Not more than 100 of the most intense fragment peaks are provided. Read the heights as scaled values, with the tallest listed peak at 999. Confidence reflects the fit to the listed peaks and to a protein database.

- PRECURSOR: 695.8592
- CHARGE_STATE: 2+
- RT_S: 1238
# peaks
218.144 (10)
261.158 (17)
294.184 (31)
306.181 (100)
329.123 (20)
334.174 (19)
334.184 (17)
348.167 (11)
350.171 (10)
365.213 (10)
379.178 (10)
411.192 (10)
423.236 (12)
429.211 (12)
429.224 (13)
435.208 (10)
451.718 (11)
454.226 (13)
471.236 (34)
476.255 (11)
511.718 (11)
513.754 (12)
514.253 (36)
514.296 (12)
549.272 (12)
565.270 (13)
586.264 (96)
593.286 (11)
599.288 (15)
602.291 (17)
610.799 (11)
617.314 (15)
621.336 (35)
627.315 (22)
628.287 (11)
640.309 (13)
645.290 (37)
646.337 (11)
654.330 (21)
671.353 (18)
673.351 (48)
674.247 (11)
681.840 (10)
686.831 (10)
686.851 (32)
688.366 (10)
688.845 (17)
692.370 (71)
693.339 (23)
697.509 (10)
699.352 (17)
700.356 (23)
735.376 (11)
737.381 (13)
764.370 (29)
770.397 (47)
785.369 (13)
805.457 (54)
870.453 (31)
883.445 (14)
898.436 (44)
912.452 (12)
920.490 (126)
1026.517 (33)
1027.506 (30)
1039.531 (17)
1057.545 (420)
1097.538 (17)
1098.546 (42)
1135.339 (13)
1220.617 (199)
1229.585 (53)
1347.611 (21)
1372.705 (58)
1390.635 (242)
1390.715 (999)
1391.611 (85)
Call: [Carbamidomethyl]-LYHDIAQQAFK
ID confidence: 75%
Observed mass: 1389.704 Da
Annotation: 294.184 [y2]; 306.181 [a2]; 334.174 [b2]; 350.171 [b5(2+)]; 365.213 [y3]; 471.236 [b3]; 476.255 [y4-NH3]; 513.754 [b8(2+)]; 549.272 [b9(2+)]; 586.264 [b4]; 602.291 [y10-NH3(2+)]; 610.799 [y10(2+)]; 621.336 [y5]; 671.353 [a5]; 686.851 [parent-H2O(2+)]; 692.370 [y6]; 699.352 [b5]; 770.397 [b6]; 805.457 [y7]; 870.453 [a7]; 898.436 [b7]; 920.490 [y8]; 1026.517 [b8]; 1039.531 [y9-H2O]; 1057.545 [y9]; 1097.538 [b9]; 1220.617 [y10]; 1390.715 [parent]

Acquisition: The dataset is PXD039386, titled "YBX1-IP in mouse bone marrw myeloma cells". Species of origin: Mus musculus. The sample: material: bone marrow myeloma cells; treatment: immunoprecipitation with anti-YBX1 antibody; extract: YBX1 immunoprecipitate, in-gel trypsin digest. Cleavage enzyme: trypsin. Mass spectrometer: Q Exactive HF. Fragmentation method: CID.